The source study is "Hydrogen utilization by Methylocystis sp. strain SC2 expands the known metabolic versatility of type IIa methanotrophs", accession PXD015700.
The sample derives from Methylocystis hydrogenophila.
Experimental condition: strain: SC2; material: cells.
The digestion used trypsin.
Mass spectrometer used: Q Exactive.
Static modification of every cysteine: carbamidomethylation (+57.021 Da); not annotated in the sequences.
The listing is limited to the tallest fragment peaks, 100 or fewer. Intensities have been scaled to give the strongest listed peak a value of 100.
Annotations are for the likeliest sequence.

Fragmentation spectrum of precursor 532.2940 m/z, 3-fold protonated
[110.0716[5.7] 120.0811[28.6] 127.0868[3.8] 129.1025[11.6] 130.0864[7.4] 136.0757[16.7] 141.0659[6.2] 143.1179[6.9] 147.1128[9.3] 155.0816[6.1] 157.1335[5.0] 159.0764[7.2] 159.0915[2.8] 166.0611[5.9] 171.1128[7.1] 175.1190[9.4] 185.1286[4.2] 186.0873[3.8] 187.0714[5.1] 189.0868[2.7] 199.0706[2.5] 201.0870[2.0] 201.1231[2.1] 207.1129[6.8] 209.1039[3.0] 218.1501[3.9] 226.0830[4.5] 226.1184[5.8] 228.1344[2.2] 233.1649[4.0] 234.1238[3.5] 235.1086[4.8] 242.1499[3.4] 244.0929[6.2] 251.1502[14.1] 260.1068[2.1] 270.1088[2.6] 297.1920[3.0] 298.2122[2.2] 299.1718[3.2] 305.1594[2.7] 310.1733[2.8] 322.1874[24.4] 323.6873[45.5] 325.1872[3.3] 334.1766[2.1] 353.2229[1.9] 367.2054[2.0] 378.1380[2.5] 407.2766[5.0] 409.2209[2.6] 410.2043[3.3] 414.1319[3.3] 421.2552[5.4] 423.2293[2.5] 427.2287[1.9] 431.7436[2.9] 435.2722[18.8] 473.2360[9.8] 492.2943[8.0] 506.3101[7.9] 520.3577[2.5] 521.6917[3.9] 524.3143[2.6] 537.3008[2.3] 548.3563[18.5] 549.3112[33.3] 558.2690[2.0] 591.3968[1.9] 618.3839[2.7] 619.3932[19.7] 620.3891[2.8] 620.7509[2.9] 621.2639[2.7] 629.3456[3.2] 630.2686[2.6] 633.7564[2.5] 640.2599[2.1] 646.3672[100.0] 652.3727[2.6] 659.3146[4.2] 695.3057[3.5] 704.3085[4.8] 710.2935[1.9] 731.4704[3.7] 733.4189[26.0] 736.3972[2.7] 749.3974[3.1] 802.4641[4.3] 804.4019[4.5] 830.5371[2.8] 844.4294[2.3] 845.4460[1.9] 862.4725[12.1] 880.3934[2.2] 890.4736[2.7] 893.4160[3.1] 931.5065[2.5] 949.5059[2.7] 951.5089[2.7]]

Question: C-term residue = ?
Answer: R, that is, arginine.

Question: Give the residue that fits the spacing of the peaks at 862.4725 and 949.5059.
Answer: They sit 87.0334 apart, and that matches serine (S) (residue mass 87.0320).

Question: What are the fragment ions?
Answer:
* 175.1190 = y1 +R
* 421.2552 = y3 +VF
* 492.2943 = y4 +A
* 549.3112 = y5 +G
* 646.3672 = y6 +P
* 323.6873 = y6++
* 367.2054 = y7++ +S
* 251.1502 = b2 +IH
* 322.1874 = b3 +A
* 435.2722 = b4 +I
* 548.3563 = b5 +L
* 619.3932 = b6 +A
* 862.4725 = b8 +NE
* 431.7436 = b8++
* 949.5059 = b9 +S
* 305.1594 = y2-NH3
* 629.3456 = y6-NH3
* 844.4294 = y8-H2O
* 845.4460 = b8-NH3
* 423.2293 = b8-NH3++
* 931.5065 = b9-H2O
* 407.2766 = a4
* 520.3577 = a5
* 591.3968 = a6
* 127.0868 = int PG-CO
* 143.1179 = int AV-CO
* 155.0816 = int PG
* 157.1335 = int AI-CO
* 171.1128 = int AV
* 185.1286 = int AI
* 186.0873 = int AN
* 209.1039 = int HA
* 226.0830 = int NE-H2O
* 226.1184 = int PGA
* 228.1344 = int GAV
* 244.0929 = int NE
* 298.2122 = int AIL
* 299.1718 = int LAN
* 325.1872 = int PGAV
* 110.0716 = imm(H)
* 120.0811 = imm(F)

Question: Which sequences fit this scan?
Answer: IHAILANESPGAVFR (firm, 99%)

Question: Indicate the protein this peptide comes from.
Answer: Iron-sulfur cluster assembly accessory protein (F7D13_01280, A0ABX6EFN7, Methylocystis rosea), residues 18 to 32 (shared; other genes: 1).